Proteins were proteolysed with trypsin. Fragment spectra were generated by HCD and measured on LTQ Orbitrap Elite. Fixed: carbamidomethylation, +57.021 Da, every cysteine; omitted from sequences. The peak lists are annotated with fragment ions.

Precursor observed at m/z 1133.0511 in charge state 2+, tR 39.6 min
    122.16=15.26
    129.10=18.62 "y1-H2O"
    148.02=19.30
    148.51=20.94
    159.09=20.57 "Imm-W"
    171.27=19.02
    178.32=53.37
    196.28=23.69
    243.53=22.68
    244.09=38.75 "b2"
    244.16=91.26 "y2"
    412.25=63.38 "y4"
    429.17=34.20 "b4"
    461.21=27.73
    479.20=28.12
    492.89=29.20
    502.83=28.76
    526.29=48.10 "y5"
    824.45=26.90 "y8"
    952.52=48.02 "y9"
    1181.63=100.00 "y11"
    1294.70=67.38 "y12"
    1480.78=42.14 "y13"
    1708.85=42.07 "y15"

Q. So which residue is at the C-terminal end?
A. K (lysine).

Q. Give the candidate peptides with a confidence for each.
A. DQNAQNNWLTQQANLNPAPK
Estimated probability: 0.99

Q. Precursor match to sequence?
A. By calculation the m/z is 1133.0540, which means an error of -2.5 ppm.